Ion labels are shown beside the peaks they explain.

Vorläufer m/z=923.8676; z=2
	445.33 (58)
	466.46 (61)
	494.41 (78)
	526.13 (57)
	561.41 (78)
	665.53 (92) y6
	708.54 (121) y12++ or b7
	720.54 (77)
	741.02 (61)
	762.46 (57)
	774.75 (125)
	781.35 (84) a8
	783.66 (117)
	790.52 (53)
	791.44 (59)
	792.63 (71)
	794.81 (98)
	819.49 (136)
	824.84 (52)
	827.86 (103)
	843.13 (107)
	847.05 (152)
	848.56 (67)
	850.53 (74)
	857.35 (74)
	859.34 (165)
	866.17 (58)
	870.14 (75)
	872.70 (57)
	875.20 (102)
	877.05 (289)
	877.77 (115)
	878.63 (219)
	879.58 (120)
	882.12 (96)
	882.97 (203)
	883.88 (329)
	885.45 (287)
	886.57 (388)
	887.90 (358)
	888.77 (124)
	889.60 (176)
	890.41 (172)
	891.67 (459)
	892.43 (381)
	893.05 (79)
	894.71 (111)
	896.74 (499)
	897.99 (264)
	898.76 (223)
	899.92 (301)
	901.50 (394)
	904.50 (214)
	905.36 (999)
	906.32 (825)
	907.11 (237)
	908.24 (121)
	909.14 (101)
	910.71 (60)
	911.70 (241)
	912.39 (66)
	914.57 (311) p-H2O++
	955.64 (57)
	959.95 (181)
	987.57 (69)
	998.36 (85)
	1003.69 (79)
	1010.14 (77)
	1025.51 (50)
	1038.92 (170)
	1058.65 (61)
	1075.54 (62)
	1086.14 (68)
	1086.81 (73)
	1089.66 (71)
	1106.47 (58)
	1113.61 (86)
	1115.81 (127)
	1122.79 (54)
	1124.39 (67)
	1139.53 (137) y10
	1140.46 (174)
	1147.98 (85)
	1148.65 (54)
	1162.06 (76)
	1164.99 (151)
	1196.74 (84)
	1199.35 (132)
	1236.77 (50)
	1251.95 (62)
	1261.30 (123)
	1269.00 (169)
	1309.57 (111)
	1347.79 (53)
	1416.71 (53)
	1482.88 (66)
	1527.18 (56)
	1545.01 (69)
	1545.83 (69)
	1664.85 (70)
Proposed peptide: SGGTEM(ox)ETDEENADAFK
How sure: 0.90
Modifications: oxidation on M6
Formula: C73H111N19O35S
Precursor error: -0.2 ppm
Explained intensity: 5%
Backbone bonds with an ion: 2 of 16
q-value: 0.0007
Precursor neutral mass: 1845.721 Da
Order not shown by the fragments: S1-E7, T8-E11, N12-K17

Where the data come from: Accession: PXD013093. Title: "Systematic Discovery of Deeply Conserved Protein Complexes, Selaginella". The sample was taken from Selaginella moellendorffii. The sample: run type: fraction series; material: green tissue; extract: native protein extract, size exclusion chromatography; fraction: SEC fraction 12. The protease here was trypsin. For these measurements the instrument was Orbitrap Fusion Lumos. The fragment scans are low resolution (about ±0.5 m/z).